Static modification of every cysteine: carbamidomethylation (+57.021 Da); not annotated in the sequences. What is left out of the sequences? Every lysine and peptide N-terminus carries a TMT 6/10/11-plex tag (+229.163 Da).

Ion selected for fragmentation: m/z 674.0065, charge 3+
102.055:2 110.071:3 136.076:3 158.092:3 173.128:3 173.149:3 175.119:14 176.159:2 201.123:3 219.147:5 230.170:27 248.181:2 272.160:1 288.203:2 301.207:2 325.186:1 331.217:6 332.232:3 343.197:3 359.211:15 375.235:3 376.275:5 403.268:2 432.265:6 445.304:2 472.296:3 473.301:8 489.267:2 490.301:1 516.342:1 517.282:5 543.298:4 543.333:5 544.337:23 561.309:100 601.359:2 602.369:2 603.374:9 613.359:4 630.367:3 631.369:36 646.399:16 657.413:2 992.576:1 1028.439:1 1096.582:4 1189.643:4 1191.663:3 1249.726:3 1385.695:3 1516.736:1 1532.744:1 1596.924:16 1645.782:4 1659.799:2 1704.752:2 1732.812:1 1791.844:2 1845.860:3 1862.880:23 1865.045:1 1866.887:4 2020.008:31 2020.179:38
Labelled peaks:
175.119: y1+
288.203: y2+
375.235: y3+
992.576: y6+
561.309: y7++
1659.799: y11+
489.267: b2+
1028.439: b6+
1385.695: b7+
1516.736: b8+
1645.782: b9+
1732.812: b10+
158.092: y1-NH3+
2020.008: parent+
102.055: imm(E)
136.076: imm(Y)
230.170: tag ion
Call: MQSCYEKMESLR (high, 99%)
Modified residues: only the fixed ones
Theoretical neutral mass: 2018.9993 Da
Bonds covered: 9 of 11
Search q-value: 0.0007
Protein match: Protein Niban 2 (NIBAN2, Q96TA1)
Taxon: Homo sapiens
Residues the ladder does not order: S3-Y5

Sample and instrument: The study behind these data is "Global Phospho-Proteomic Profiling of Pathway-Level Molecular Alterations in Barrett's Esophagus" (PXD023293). Material from Homo sapiens was analysed. Experimental condition: material: esophageal biopsy; multiplexed: Barrett's esophagus, paired adjacent normal and non-Barrett's control biopsies. The digestion used trypsin. Mass spectrometer used: Q Exactive HF-X. Note that fragments of known charge are reported as if singly charged.